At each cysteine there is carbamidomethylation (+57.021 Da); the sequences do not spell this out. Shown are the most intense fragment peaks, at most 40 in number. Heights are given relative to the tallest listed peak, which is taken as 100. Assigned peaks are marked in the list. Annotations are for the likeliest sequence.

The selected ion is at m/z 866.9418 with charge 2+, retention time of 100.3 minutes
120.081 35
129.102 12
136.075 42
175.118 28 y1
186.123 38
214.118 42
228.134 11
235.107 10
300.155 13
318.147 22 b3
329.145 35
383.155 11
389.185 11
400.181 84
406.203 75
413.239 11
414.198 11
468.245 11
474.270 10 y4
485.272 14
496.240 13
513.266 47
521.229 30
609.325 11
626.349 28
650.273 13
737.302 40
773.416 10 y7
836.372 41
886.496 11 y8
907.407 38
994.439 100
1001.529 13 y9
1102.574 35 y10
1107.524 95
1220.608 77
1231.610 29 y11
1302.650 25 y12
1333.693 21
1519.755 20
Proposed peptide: IGM(ox)LAETDIVEAVAER (90%)
PTMs: oxidation on M3; Theoretical neutral mass: 1731.8713 Da; Precursor error: -1.3 ppm; Explained intensity: 15%; Observed mass: 1731.869 Da; Residues whose order the peaks leave open: I1-M3, V10-A12, V13-E15

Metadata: enzyme=trypsin. The experiment used Q Exactive HF as its mass spectrometer.